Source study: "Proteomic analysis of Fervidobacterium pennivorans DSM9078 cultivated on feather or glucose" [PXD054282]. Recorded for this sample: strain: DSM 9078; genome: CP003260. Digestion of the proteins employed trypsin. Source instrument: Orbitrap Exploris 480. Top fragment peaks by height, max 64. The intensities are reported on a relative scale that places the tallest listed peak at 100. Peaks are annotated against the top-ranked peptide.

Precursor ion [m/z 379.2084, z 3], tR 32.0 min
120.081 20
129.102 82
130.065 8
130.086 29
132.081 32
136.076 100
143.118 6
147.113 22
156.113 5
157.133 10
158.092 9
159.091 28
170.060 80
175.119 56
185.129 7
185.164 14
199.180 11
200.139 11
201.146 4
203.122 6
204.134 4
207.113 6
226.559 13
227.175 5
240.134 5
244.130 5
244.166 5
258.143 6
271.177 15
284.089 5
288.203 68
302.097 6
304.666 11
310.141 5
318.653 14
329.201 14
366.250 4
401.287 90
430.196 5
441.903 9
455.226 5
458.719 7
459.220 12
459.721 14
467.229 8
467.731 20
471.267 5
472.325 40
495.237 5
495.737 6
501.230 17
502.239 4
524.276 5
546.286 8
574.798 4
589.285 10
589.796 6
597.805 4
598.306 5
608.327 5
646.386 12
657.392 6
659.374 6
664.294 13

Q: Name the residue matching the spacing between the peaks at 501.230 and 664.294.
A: With a residue mass of 163.063, tyrosine (Y) matches the gap of 163.064.

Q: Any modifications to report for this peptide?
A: None to report.

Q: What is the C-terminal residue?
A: Arginine, R.

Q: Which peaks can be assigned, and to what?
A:
175.119,y1 +R
288.203,y2 +L
401.287,y3 +L
201.146,y3^2
472.325,y4 +A
200.139,b2 +AK
501.230,b5 +EGD
664.294,b6 +Y
158.092,y1-17
271.177,y2-17
524.276,y9-17^2
157.133,int(AL-28)
185.129,int(AL)
199.180,int(LL-28)
227.175,int(LL)
240.134,int(KE-18)
258.143,int(KE)
284.089,int(EGD-18)
302.097,int(EGD)
430.196,int(KEGD)
136.076,Y immonium

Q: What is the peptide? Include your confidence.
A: AKEGDYALLR
Confidence: confident, 99%

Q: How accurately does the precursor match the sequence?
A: Computed m/z 379.2084, giving 0.0 ppm error.